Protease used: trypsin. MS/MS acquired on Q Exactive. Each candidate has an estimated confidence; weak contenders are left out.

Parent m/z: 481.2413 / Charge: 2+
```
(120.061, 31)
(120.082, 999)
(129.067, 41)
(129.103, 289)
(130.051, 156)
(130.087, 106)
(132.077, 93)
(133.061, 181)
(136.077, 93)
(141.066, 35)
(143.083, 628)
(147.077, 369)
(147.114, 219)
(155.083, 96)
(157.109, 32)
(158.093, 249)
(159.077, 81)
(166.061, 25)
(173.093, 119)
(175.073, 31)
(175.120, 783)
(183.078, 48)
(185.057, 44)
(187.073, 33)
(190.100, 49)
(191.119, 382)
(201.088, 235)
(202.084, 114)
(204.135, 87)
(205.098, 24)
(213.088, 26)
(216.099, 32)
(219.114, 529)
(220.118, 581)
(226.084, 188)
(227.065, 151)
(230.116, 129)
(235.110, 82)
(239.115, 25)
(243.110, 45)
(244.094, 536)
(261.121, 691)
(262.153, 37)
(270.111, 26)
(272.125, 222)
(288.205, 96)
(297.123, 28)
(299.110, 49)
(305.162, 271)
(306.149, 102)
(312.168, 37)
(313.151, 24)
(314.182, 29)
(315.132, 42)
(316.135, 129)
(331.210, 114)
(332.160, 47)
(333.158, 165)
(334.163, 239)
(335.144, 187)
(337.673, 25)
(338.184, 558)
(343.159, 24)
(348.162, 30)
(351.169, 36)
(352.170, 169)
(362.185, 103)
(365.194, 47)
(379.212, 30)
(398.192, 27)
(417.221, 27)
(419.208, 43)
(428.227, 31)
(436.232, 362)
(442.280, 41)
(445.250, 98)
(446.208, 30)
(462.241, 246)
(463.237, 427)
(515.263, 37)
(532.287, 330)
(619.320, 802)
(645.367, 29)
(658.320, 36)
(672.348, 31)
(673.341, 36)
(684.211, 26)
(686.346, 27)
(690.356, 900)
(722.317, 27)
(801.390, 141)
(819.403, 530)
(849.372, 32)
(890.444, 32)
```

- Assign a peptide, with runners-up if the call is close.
  * AAEASSNGVR: confident

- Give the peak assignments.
  y1 = 175.120 | y3 = 331.210 | y4 = 445.250 | y5 = 532.287 | y6 = 619.320 | y7 = 690.356 | y8 = 819.403 | y9 = 890.444 | b2 = 143.083 | b3 = 272.125 | b4 = 343.159 | y1-H2O = 157.109 | y1-NH3 = 158.093 | y3-NH3 = 314.182 | y4-NH3 = 428.227 | y5-NH3 = 515.263 | y7-H2O = 672.348 | y7-NH3 = 673.341 | y8-H2O = 801.390

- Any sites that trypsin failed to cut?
  The peptide contains none.

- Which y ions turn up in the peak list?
  y1, y3, y4, y5, y6, y7, y8 and y9.